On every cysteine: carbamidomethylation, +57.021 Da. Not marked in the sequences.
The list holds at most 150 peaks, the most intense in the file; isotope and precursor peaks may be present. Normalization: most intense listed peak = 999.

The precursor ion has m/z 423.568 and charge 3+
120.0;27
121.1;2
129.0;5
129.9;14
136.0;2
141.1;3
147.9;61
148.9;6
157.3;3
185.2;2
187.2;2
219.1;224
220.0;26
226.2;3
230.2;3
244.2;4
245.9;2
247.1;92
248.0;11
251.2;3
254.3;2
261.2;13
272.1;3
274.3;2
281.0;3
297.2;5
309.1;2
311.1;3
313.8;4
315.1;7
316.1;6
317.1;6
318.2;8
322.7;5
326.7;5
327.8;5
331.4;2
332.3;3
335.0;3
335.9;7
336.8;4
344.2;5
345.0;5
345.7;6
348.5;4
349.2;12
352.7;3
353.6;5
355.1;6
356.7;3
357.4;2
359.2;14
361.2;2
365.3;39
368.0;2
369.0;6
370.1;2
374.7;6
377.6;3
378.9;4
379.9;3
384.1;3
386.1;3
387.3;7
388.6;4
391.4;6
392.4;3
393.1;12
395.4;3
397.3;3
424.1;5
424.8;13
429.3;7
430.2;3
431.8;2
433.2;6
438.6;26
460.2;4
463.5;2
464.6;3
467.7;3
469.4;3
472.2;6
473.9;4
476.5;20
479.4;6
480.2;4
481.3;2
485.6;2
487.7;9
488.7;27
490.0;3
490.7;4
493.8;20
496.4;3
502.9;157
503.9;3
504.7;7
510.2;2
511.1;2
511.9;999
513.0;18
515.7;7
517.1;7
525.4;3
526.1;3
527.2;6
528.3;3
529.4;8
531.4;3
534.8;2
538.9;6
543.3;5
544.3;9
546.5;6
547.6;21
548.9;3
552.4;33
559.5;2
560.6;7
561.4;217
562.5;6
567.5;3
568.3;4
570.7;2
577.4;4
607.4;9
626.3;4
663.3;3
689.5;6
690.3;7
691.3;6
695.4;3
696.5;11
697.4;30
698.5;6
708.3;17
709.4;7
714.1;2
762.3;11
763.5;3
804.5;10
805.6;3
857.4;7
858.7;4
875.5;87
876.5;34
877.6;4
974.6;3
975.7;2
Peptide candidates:
  FVADKTKFALE	0.99
Theoretical neutral mass: 1267.6812 Da | Bond coverage: 3 of 10
Labelled peaks: {"147.9": "y1", "219.1": "a2", "247.1": "b2", "476.5": "y8²⁺", "502.9": "y9-H2O²⁺", "511.9": "y9²⁺"}

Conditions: Species: Schizosaccharomyces pombe OY26. Experimental condition: strain: oy26; material: whole cell lysate; extract: in-gel digest with GluC. The proteins had been digested by Glu-C. Precursors were fragmented using CID; instrument: LTQ Orbitrap Elite. Fragment m/z values are accurate only to about 0.5.